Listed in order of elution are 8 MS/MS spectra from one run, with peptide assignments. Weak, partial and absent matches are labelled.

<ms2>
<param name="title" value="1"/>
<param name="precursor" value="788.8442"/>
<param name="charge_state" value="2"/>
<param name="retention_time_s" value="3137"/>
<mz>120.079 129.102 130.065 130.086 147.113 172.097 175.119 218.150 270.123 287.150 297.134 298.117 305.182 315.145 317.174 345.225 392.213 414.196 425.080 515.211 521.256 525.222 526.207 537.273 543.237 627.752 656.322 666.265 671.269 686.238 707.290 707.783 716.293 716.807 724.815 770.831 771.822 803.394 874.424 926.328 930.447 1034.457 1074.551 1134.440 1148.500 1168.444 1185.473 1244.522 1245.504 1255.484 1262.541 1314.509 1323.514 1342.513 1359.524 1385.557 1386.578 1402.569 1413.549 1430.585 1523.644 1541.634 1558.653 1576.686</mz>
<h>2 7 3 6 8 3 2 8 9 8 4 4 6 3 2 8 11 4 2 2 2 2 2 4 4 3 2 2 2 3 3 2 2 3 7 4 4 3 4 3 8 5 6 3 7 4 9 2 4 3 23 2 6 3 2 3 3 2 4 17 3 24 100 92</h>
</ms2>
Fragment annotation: 1576.686: precursor, 1262.541: y11, 1430.585: b12, 392.213: y4, 1185.473: b9, 147.113: y1, 218.150: y2, 287.150: a2, 129.102: y1-H2O, 1148.500: y10, 724.815: y12++, 130.086: y1-NH3, 305.182: y3, 1034.457: b8, 297.134: b2-H2O, 543.237: b4, 298.117: b2-NH3, 874.424: y8, 1413.549: b12-NH3, 1168.444: b9-NH3, 1342.513: b11-NH3, 315.145: b2, 1255.484: b10-NH3, 686.238: b5-NH3, 803.394: y7, 1244.522: y11-H2O, 656.322: y6, 526.207: b4-NH3, 525.222: b4-H2O, 120.079: imm(F)
Best candidate: QWNNC[+57.0215]AFLESSAK + a sodium ion in place of a proton (+21.982 Da) (site open), probability 0.90

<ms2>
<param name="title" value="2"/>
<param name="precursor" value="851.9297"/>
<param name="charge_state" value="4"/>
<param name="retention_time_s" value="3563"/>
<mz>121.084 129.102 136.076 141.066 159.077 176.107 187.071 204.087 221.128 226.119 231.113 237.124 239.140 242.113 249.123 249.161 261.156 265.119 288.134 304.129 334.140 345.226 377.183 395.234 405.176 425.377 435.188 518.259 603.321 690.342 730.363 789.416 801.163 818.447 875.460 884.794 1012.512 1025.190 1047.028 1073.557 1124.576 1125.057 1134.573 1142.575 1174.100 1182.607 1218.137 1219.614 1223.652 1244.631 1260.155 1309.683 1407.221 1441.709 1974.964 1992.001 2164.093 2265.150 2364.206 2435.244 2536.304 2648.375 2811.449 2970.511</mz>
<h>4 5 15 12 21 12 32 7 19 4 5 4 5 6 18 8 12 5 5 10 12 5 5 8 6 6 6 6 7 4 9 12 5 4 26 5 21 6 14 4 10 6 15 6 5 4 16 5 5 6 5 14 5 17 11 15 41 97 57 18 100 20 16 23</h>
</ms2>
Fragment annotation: 2536.304: y24, 2265.150: y21, 2364.206: y22, 2164.093: y20, 187.071: b2, 875.460: y8, 2970.511: y28, 1012.512: y9, 159.077: a2, 221.128: internal-FT-CO, 249.123: internal-FT, 2435.244: y23, 1218.137: y23++, 136.076: imm(Y), 1992.001: y18, 1047.028: y19++, 1309.683: y12, 334.140: b3, 261.156: y2, 1974.964: y18-NH3, 1124.576: y21-NH3++, 603.321: y11-NH3++, 435.188: b4, 242.113: internal-ATS[-18.0106], 1260.155: y24-NH3++, 1174.100: y22-NH3++, 265.119: internal-TY, 231.113: internal-FT-H2O, 129.102: y1-H2O, 1182.607: y22++, 818.447: y7, 237.124: internal-TY-CO, 1073.557: y30+++
Best candidate: GEFTGTYITAVTATS[-18.0106]NEIKESPLHGTQNTINK, probability 0.15; GEFTGTYITAVTATSNEIKE[-18.0106]SPLHGTQNTINK, probability 0.10; GEFTGTYITAVTATSNE[-18.0106]IKESPLHGTQNTINK, probability 0.10
Positional isomers that this scan does not fully resolve.

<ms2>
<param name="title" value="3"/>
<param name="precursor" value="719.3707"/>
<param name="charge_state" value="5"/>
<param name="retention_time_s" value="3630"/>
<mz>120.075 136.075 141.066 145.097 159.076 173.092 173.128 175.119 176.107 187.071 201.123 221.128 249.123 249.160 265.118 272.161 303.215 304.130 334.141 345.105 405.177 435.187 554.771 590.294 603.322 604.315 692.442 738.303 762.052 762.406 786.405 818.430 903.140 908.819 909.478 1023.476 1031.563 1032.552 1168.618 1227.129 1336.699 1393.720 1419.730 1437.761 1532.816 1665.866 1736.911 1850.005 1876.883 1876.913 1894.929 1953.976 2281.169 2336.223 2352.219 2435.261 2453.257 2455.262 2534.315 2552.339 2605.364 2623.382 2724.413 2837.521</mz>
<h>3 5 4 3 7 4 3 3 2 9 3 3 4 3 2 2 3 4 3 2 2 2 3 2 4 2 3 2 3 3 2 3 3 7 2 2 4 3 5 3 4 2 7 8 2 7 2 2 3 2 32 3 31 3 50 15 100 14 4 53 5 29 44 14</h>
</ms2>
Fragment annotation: 2453.257: y22, 2552.339: y23, 2352.219: y21, 2724.413: y25, 2281.169: y20, 2623.382: y24, 2435.261: y22-H2O, 2837.521: y26, 187.071: b2, 159.076: a2, 908.819: y25+++, 1168.618: y10, 136.075: imm(Y), 2605.364: y24-H2O, 1031.563: y9, 2534.315: y23-H2O, 249.123: internal-FT, 173.092: internal-TA, 175.119: y1, 303.215: y2, 1227.129: y22++, 818.430: y22+++, 201.123: internal-VT, 221.128: internal-FT-CO, 173.128: internal-VT-CO, 334.141: b3, 145.097: internal-TA-CO, 1736.911: y15, 1850.005: y16, 738.303: b7-H2O, 272.161: internal-K[+14.0157]E, 265.118: internal-TY, 1023.476: b10-H2O, 435.187: b4
Best candidate: GEFTGTYITAVTATSNEIK[+14.0157]ESPLHGTQNTINKR, probability 0.50; GEFTGTYITAVTATSNEIKE[+14.0157]SPLHGTQNTINKR, probability 0.20; GEFTGTYITAVTATSNE[+14.0157]IKESPLHGTQNTINKR, probability 0.10
Positional isomers that this scan does not fully resolve.

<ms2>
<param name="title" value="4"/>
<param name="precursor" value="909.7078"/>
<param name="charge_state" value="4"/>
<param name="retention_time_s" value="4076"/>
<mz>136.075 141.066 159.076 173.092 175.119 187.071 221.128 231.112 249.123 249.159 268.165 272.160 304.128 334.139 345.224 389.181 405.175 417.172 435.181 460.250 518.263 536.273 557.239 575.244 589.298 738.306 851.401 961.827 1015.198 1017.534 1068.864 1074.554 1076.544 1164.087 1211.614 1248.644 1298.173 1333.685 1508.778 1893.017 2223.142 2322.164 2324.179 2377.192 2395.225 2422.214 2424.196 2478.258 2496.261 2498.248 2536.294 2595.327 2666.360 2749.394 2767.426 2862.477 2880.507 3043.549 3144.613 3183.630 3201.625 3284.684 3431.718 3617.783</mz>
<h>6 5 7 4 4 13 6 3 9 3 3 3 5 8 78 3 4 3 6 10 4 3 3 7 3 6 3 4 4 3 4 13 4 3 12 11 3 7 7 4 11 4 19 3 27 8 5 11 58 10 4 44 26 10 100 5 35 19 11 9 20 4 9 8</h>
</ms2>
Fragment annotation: 2767.426: y25, 2496.261: y22, 2595.327: y23, 2880.507: y26, 2395.225: y21, 2666.360: y24, 3201.625: y29, 3043.549: y27, 2324.179: y20, 187.071: b2, 3144.613: y28, 2223.142: y19, 1248.644: y22++, 2478.258: y22-H2O, 2749.394: y25-H2O, 249.123: internal-FT, 3431.718: y31-H2O, 3183.630: y29-H2O, 334.139: b3, 159.076: a2, 1333.685: y24++, 575.244: b6-H2O, 136.075: imm(Y), 221.128: internal-FT-CO, 738.306: b7-H2O, 435.181: b4, 2862.477: y26-H2O, 3284.684: y30-H2O, 1015.198: y27+++, 1893.017: y16, 175.119: y1, 173.092: internal-TA, 417.172: b4-H2O, 2377.192: y21-H2O, 1298.173: y23++, 231.112: internal-FT-H2O, 851.401: b8-H2O, 272.160: internal-TAV
Best candidate: GEFTGTYITAVTATSNEIKESPLH[+57.0215]GTQNTINKR, probability 0.15; GEFTGTYITAVTATSNEIKESPLHGTQNTINK[+57.0215]R, probability 0.10; GEFTGTYITAVTATSNEIK[+57.0215]ESPLHGTQNTINKR, probability 0.05
Positional isomers that this scan does not fully resolve.

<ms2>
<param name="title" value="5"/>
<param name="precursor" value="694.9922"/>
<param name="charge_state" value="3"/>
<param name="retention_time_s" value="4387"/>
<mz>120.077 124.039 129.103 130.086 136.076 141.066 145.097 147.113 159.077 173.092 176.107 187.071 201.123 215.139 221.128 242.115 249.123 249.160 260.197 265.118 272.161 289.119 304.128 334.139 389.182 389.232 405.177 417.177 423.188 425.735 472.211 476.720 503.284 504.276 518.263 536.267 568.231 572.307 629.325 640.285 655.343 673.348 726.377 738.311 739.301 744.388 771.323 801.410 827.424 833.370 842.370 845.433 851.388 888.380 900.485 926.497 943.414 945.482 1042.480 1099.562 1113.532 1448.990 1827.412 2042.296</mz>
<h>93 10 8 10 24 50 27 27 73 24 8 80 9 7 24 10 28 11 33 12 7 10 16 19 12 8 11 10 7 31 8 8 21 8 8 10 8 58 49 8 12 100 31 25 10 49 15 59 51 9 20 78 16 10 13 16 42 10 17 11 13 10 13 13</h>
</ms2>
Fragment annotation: 673.348: y6-H3PO4, 187.071: b2, 845.433: y8-H3PO4, 159.077: a2, 572.307: y5-H3PO4, 744.388: y7-H3PO4, 943.414: y8, 260.197: y2, 249.123: internal-FT, 145.097: internal-TA-CO, 147.113: y1, 738.311: b7-H2O, 221.128: internal-FT-CO, 136.076: imm(Y), 173.092: internal-TA, 503.284: y4, 842.370: y7, 334.139: b3, 1042.480: y9, 851.388: b8-H2O, 771.323: y6, 1113.532: y10, 265.118: internal-TY, 417.177: b4-H2O, 130.086: y1-NH3, 201.123: internal-VT, 472.211: y8++, 129.103: y1-H2O, 215.139: internal-IT, 423.188: internal-TGTY, 272.161: internal-TAV
Best candidate: GEFTGTYITAVTATS[+79.9663]NEIK, probability 0.95
Intensity explained: 58%
Source protein: Avidin (AVD, P02701)
Organism: Gallus gallus

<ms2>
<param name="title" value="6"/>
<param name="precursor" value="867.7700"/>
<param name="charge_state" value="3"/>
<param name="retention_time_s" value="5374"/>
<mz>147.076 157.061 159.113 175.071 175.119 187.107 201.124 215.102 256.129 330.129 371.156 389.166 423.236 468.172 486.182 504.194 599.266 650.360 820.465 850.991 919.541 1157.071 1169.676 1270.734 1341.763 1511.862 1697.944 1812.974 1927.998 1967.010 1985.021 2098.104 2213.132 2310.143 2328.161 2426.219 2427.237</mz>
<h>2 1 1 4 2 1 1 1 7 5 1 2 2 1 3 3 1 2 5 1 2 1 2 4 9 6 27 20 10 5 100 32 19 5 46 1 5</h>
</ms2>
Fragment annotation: 2328.161: y20, 256.129: b3-H2O, 2427.237: y21, 2310.143: y20-H2O, 175.071: b2, 147.076: a2, 175.119: y1, 157.061: b2-H2O
Best candidate: SSVQEFMTFTSQ[-17.0265]LIVERSSKGTR, probability 0.15; SSVQ[-17.0265]EFMTFTSQLIVERSSKGTR, probability 0.15
Positional isomers that this scan does not fully resolve.

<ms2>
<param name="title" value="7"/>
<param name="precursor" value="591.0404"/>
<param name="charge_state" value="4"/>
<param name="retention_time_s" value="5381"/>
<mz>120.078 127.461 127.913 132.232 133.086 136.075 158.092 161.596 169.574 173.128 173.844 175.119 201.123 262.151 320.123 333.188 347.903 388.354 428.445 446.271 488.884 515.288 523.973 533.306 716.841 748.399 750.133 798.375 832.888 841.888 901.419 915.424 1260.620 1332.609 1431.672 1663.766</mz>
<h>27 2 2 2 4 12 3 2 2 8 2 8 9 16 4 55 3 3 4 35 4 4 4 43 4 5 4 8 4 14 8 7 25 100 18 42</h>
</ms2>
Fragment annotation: 333.188: y3, 533.306: y5, 1663.766: b14-H2O, 446.271: y4, 262.151: y2, 136.075: imm(Y), 201.123: a2, 175.119: y1, 832.888: y14++, 158.092: y1-NH3
Best candidate: DILNQITKPNDVYS[+79.9663]FSLASR, probability 0.50; DILNQIT[+79.9663]KPNDVYSFSLASR, probability 0.20; DILNQITKPNDVY[+79.9663]SFSLASR, probability 0.15
Positional isomers that this scan does not fully resolve.
Source protein: Ovalbumin (SERPINB14, P01012)
Organism: Gallus gallus

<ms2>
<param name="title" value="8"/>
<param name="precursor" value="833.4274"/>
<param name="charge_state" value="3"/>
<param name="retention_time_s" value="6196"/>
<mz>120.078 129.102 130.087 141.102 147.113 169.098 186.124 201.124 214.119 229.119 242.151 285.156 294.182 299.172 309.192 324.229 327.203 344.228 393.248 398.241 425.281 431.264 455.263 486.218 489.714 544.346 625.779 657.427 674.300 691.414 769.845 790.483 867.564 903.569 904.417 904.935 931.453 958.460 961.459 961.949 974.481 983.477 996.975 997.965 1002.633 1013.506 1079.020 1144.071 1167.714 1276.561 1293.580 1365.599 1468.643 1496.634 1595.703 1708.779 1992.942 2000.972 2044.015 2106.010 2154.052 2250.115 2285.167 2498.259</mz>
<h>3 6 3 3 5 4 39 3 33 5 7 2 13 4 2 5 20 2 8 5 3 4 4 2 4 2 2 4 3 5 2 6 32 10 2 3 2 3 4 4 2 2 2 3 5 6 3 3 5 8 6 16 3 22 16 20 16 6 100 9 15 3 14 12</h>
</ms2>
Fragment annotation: 2044.015: y19, 186.124: a2, 214.119: b2, 1496.634: b14, 327.203: b3, 1708.779: b16, 1365.599: b13, 1595.703: b15, 1992.942: b19, 2154.052: y20-H2O, 2285.167: y21, 294.182: y2, 2498.259: precursor, 903.569: y8, 2106.010: b20, 393.248: y3, 1276.561: b12-H2O, 242.151: internal-LQ, 790.483: y7, 1013.506: y19-H2O++, 129.102: y1-H2O, 1002.633: y9, 691.414: y6, 147.113: y1, 398.241: internal-LVNA, 299.172: internal-NAI, 431.264: internal-AIVF, 455.263: b4, 130.087: y1-NH3, 1468.643: a14, 285.156: internal-VNA, 309.192: b3-H2O
Best candidate: NVLQPSSVDSQTAMVLVNAIVFK with a calcium ion in place of two protons (+37.947 Da) (unlocalised), probability 0.90
Source protein: Ovalbumin (SERPINB14, P01012)
Organism: Gallus gallus

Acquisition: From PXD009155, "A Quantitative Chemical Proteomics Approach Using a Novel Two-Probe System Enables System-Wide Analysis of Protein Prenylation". The study's record names Homo sapiens and Mus musculus. Cells labelled with YnF/YnGG; lysates clicked to AzRB capture reagent, NeutrAvidin enrichment, on-bead reduction, alkylation and trypsin digestion, stage-tip cleanup; whole proteome by chloroform-methanol precipitation and in-solution digestion; LC-MS/MS on Q Exactive. The peptides come from proteins digested with trypsin. The experiment used Q Exactive as its mass spectrometer.